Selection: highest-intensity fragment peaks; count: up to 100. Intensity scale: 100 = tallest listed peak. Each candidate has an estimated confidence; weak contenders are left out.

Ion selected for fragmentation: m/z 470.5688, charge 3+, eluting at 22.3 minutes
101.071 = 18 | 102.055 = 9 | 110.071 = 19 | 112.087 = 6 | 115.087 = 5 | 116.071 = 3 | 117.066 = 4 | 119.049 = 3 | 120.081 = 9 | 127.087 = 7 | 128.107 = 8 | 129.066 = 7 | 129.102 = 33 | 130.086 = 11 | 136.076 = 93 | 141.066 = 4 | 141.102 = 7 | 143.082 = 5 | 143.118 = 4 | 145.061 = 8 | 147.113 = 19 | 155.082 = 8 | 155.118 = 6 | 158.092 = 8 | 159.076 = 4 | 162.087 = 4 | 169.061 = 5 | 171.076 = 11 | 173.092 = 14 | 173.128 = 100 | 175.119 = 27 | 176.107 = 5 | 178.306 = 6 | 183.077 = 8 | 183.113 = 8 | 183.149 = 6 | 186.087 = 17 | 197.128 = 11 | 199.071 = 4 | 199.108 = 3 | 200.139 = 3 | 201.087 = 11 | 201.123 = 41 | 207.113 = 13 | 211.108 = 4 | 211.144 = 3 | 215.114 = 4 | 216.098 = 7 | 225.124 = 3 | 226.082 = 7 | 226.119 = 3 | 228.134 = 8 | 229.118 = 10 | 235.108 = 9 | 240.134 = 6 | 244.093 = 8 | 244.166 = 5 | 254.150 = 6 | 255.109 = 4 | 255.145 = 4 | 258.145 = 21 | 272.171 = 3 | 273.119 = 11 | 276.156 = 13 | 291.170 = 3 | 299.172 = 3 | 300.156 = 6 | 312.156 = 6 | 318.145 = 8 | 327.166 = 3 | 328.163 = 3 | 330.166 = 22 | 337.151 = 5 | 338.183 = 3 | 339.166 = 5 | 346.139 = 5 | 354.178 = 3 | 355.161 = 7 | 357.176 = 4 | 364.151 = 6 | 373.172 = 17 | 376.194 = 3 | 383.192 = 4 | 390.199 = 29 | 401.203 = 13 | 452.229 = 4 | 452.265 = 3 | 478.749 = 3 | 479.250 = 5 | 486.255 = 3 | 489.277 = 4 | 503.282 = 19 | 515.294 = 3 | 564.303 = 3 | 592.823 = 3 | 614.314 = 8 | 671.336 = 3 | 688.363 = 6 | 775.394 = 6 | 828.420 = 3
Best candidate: TVEAYASGQINEK
Match probability: 99%
Modifications: none
Chemical formula: C60H96N16O23
Precursor error: +0.8 ppm
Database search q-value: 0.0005
Precursor neutral mass: 1408.685 Da
Order taken from the database: T1-V2, Y5-A6, G8-Q9
Interpreted peaks: {"173.128": "a2+", "136.076": "imm Y", "201.123": "b2+", "129.102": "y1-H2O+", "390.199": "y3+", "330.166": "b3+", "258.145": "y2-H2O+", "147.113": "y1+", "503.282": "y4+", "101.071": "imm Q", "186.087": "GQ internal", "373.172": "y3-NH3+", "173.092": "EA-CO internal", "276.156": "y2+", "207.113": "AY-CO internal", "401.203": "b4+", "201.087": "EA internal", "130.086": "y1-NH3+", "273.119": "SGQ internal", "229.118": "VE internal", "102.055": "imm E", "235.108": "AY internal", "183.077": "EA-H2O internal", "614.314": "y5-NH3+", "244.093": "NE internal", "228.134": "IN internal", "158.092": "GQ-CO internal", "183.113": "b2-H2O+", "145.061": "SG internal", "226.082": "NE-H2O internal", "216.098": "ASG internal", "688.363": "y6+", "312.156": "b3-H2O+", "775.394": "y7+", "364.151": "EAY internal", "300.156": "VEA internal", "346.139": "EAY-H2O internal", "339.166": "INE-H2O internal", "255.109": "SGQ-H2O internal", "383.192": "b4-H2O+", "159.076": "AS internal", "141.066": "AS-H2O internal", "117.066": "SG-CO internal", "211.108": "VE-H2O internal", "357.176": "INE internal", "671.336": "y6-NH3+", "299.172": "GQI internal", "828.420": "y8-H2O+", "486.255": "y4-NH3+", "200.139": "IN-CO internal"}

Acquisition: The origin of the sample is Scylla paramamosain. Gill proteins extracted with 8 M urea and sonication, cleaned up, separated by SDS-PAGE in five fractions, in-gel trypsin digestion, fractions pooled; C18 nanoLC with 194 min gradient on Orbitrap Fusion Lumos, DDA HCD; MaxQuant LFQ. The enzyme used for digestion was trypsin. Instrument: Orbitrap Fusion Lumos, HCD.